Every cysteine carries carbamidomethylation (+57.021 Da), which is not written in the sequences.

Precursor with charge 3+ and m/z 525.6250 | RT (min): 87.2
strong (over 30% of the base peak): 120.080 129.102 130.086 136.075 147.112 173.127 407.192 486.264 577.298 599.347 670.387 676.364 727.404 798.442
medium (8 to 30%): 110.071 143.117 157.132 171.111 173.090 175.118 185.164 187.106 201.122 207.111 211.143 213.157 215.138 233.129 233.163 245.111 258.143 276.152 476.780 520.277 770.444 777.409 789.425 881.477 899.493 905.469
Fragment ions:
- 147.112: y1
- 276.152: y2
- 407.192: y3
- 520.277: y4
- 577.298: y5
- 676.364: y6
- 777.409: y7
- 905.469: y9
- 486.264: b4
- 599.347: b5
- 670.387: b6
- 727.404: b7
- 798.442: b8
- 899.493: b9
- 129.102: y1-H2O
- 130.086: y1-NH3
- 258.143: y2-H2O
- 881.477: b9-H2O
- 770.444: a8
- 143.117: internal GI-CO
- 171.111: internal GI
- 173.090: internal AT
- 173.127: internal TV-CO
- 201.122: internal TV
Plausible peptides:
* SRLELAGATVGIMEK | secure
Chemical formula: C67H119N19O22S
Precursor mass error: +2.2 ppm
Share of listed intensity explained: 67%
Bond coverage: 11 of 14
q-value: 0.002
Residues the ladder does not order: S1-E4

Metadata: Experimental condition: organism: Homo sapiens; material: dental calculus (archaeological). Proteins were subjected to digestion with trypsin. Instrument and fragmentation method: Q Exactive Plus, HCD.